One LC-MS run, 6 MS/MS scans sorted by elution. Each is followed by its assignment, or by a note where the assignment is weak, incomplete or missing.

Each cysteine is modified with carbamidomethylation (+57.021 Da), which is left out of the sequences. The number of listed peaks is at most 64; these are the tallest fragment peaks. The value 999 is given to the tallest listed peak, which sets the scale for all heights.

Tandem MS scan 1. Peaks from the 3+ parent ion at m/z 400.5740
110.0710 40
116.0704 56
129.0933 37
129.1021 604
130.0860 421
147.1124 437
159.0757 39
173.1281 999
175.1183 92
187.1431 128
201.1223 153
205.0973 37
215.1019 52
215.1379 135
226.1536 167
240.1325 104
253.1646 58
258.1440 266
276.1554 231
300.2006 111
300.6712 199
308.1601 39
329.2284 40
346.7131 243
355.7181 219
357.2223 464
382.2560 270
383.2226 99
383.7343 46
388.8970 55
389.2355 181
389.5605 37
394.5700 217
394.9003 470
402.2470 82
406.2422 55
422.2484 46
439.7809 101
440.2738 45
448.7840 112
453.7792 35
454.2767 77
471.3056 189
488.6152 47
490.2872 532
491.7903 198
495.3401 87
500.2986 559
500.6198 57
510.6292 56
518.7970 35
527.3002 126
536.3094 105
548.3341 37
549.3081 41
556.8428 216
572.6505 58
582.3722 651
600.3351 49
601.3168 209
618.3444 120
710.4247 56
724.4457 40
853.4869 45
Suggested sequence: SLRPKQTLEK 99%
Modified residues: none
Precursor mass error: -2.7 ppm
Cleavages seen: 9 of 9
Protein: Zinc finger and SCAN domain-containing protein 5A (ZSCAN5A, Q9BUG6)
Residues: 214-223
Peaks accounted for: 147.1124 = y1 +K; 276.1554 = y2 +E; 389.2355 = y3 +L; 490.2872 = y4 +T; 618.3444 = y5 +Q; 422.2484 = y7²⁺ +PK; 500.2986 = y8²⁺ +R; 556.8428 = y9²⁺ +L; 201.1223 = b2 +SL; 357.2223 = b3 +R; 454.2767 = b4 +P; 582.3722 = b5 +K; 710.4247 = b6 +Q; 355.7181 = b6²⁺; 406.2422 = b7²⁺ +T; 527.3002 = b9²⁺ +LE; 129.1021 = y1-H2O; 130.0860 = y1-NH3; 258.1440 = y2-H2O; 600.3351 = y5-H2O; 601.3168 = y5-NH3; 300.6712 = y5-H2O²⁺; 491.7903 = y8-NH3²⁺; 548.3341 = y9-NH3²⁺; 346.7131 = b6-H2O²⁺; 453.7792 = b8-H2O²⁺; 518.7970 = b9-NH3²⁺; 173.1281 = a2; 329.2284 = a3; 394.5700 = p-H2O³⁺; 394.9003 = p-NH3³⁺; 187.1431 = int(TL-CO); 215.1379 = int(TL); 226.1536 = int(PK); 382.2560 = int(RPK); 495.3401 = int(LRPK)

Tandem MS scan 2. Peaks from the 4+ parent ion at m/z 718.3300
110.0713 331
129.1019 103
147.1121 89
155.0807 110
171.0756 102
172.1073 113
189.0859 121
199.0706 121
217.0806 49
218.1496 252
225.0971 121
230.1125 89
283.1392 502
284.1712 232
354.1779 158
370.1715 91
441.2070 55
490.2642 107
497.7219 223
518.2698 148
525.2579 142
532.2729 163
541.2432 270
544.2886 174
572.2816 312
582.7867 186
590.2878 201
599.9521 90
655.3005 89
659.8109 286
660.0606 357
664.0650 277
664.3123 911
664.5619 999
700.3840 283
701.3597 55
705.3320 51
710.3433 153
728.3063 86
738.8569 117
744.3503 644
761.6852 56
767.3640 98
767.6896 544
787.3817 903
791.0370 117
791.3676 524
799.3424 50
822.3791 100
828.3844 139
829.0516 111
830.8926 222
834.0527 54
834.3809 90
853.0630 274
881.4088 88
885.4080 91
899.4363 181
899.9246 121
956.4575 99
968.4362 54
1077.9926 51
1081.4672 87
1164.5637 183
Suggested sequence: ESPGQAGMN[Deamidated]SIHSPGPASPVSHPDGQEAK 65%; else ESPGQ[Deamidated]AGMNSIHSPGPASPVSHPDGQEAK 30%; else ESPGQAGMNSIHSPGPASPVSHPDGQEAK with an M+1 precursor 5%
Protein: Zinc finger and SCAN domain-containing protein 5A (ZSCAN5A, Q9BUG6)
Residues: 323-351
Peaks accounted for (best match): 147.1121 = y1 +K; 218.1496 = y2 +A; 532.2729 = y5 +GQE; 744.3503 = y7 +PD; 881.4088 = y8 +H; 441.2070 = y8²⁺; 968.4362 = y9 +S; 1164.5637 = y11 +PV; 582.7867 = y11²⁺; 710.3433 = y14²⁺ +PAS; 738.8569 = y15²⁺ +G; 787.3817 = y16²⁺ +P; 525.2579 = y16³⁺; 830.8926 = y17²⁺ +S; 899.4363 = y18²⁺ +H; 599.9521 = y18³⁺; 767.6896 = y23³⁺; 791.3676 = y24³⁺ +A; 834.0527 = y25³⁺ +Q; 853.0630 = y26³⁺ +G; 885.4080 = y27³⁺ +P; 664.3123 = y27⁴⁺; 217.0806 = b2 +ES; 129.1019 = y1-H2O; 822.3791 = y17-NH3²⁺; 199.0706 = b2-H2O; 189.0859 = a2; 155.0807 = int(PG); 225.0971 = int(HS); 283.1392 = int(PGQ); 354.1779 = int(PGQA); 370.1715 = int(SPGQ); 518.2698 = int(PVSHP); 110.0713 = H immonium; 664.5619 = y27⁴⁺ M+1; 834.3809 = y25³⁺ M+1

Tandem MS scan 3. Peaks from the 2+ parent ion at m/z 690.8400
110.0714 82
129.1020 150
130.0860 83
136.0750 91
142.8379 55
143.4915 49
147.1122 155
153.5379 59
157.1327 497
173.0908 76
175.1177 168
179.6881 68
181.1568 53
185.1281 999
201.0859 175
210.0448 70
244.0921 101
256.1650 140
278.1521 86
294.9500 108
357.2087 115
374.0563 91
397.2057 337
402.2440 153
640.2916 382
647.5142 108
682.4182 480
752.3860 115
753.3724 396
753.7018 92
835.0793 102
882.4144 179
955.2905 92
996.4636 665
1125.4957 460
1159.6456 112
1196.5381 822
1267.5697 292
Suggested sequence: IAAENELN[Deamidated]QSYK 50%; else IAAENELNQ[Deamidated]SYK 40%
Protein: Importin-8 (IPO8, O15397)
Residues: 20-31
Peaks accounted for (best match): 147.1122 = y1 +K; 397.2057 = y3 +SY; 640.2916 = y5 +N[Deamidated]Q; 753.3724 = y6 +L; 882.4144 = y7 +E; 996.4636 = y8 +N; 1125.4957 = y9 +E; 1196.5381 = y10 +A; 1267.5697 = y11 +A; 185.1281 = b2 +IA; 256.1650 = b3 +A; 129.1020 = y1-H2O; 130.0860 = y1-NH3; 157.1327 = a2; 173.0908 = int(AE-CO); 201.0859 = int(AE); 244.0921 = int(EN); 136.0750 = Y immonium

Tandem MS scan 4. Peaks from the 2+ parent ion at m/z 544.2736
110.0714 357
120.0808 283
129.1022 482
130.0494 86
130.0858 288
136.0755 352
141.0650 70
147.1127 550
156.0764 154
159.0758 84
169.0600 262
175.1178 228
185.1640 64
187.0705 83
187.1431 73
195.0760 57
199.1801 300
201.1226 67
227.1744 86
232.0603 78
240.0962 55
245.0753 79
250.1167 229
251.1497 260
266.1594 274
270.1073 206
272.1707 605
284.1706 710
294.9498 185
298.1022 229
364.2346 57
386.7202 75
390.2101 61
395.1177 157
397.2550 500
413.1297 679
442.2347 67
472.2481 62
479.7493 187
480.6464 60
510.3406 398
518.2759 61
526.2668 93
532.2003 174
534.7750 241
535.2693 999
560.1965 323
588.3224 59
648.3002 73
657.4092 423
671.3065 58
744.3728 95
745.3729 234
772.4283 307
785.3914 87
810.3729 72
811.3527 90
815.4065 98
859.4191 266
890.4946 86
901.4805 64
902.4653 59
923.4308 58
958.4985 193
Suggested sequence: Q[Deamidated]GEDFLLHK 99%
Modified residues: deamidation on Q1
Precursor mass error: -1.8 ppm
Cleavages seen: 8 of 8
Peaks accounted for: 147.1127 = y1 +K; 284.1706 = y2 +H; 397.2550 = y3 +L; 510.3406 = y4 +L; 657.4092 = y5 +F; 772.4283 = y6 +D; 386.7202 = y6²⁺; 901.4805 = y7 +E; 958.4985 = y8 +G; 479.7493 = y8²⁺; 187.0705 = b2 +Q[Deamidated]G; 129.1022 = y1-H2O; 130.0858 = y1-NH3; 266.1594 = y2-H2O; 442.2347 = y7-H2O²⁺; 169.0600 = b2-H2O; 298.1022 = b3-H2O; 413.1297 = b4-H2O; 560.1965 = b5-H2O; 923.4308 = b8-H2O; 159.0758 = a2; 535.2693 = p-H2O²⁺; 199.1801 = int(LL-CO); 227.1744 = int(LL); 245.0753 = int(ED); 251.1497 = int(LH); 364.2346 = int(LLH); 110.0714 = H immonium; 120.0808 = F immonium

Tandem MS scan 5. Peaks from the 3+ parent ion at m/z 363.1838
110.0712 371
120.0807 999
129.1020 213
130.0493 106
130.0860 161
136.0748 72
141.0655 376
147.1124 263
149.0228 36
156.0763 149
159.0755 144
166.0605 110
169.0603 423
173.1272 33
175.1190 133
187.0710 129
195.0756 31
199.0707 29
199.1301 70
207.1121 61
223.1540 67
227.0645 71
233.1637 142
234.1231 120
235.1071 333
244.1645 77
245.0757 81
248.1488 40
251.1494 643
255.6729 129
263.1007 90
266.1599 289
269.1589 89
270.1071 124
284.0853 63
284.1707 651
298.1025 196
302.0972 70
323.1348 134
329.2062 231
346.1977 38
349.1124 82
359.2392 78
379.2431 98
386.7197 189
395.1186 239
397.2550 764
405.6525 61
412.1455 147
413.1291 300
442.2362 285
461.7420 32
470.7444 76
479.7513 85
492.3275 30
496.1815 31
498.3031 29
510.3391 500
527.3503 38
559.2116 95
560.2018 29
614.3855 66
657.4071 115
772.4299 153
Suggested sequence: Q[Deamidated]GEDFLLHK 98%
Modified residues: deamidation on Q1
Precursor mass error: -4.6 ppm
Cleavages seen: 8 of 8
Peaks accounted for: 147.1124 = y1 +K; 284.1707 = y2 +H; 397.2550 = y3 +L; 199.1301 = y3²⁺; 510.3391 = y4 +L; 255.6729 = y4²⁺; 657.4071 = y5 +F; 329.2062 = y5²⁺; 772.4299 = y6 +D; 386.7197 = y6²⁺; 479.7513 = y8²⁺ +GE; 187.0710 = b2 +Q[Deamidated]G; 129.1020 = y1-H2O; 130.0860 = y1-NH3; 266.1599 = y2-H2O; 379.2431 = y3-H2O; 492.3275 = y4-H2O; 442.2362 = y7-H2O²⁺; 470.7444 = y8-H2O²⁺; 169.0603 = b2-H2O; 298.1025 = b3-H2O; 413.1291 = b4-H2O; 560.2018 = b5-H2O; 159.0755 = a2; 223.1540 = int(LH-CO); 227.0645 = int(ED-H2O); 235.1071 = int(DF-CO); 245.0757 = int(ED); 251.1494 = int(LH); 263.1007 = int(DF); 284.0853 = int(GED-H2O); 302.0972 = int(GED); 110.0712 = H immonium; 120.0807 = F immonium

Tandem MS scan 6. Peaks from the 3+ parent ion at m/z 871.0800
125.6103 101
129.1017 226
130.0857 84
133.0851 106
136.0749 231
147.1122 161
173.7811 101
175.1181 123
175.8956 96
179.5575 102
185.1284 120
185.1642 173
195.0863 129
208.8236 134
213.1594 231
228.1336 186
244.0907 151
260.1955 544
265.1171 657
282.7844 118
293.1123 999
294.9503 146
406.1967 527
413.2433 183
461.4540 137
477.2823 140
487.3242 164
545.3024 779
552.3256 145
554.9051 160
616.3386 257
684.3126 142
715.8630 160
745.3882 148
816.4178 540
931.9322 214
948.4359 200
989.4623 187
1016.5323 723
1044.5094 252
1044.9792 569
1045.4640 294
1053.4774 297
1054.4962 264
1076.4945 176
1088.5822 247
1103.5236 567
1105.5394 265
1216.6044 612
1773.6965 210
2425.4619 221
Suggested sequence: EYIVQDSDIEMAEAPSSVRDDLK with an M+1 precursor 90%
Modified residues: none
Cleavages seen: 9 of 22
Protein: Zinc finger and SCAN domain-containing protein 5A (ZSCAN5A, Q9BUG6)
Residues: 137-159
Peaks accounted for: 147.1122 = y1 +K; 260.1955 = y2 +L; 1016.5323 = y9; 1216.6044 = y11 +EA; 931.9322 = y17²⁺; 989.4623 = y18²⁺ +D; 1053.4774 = y19²⁺ +Q; 293.1123 = b2 +EY; 406.1967 = b3 +I; 129.1017 = y1-H2O; 130.0857 = y1-NH3; 1044.9792 = y19-NH3²⁺; 1045.4640 = b9-H2O; 265.1171 = a2; 185.1642 = int(IV-CO); 213.1594 = int(IV); 228.1336 = int(VQ); 244.0907 = int(QD); 136.0749 = Y immonium

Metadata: The sample material stems from Homo sapiens. Enzyme: trypsin. Which fragmentation method? HCD.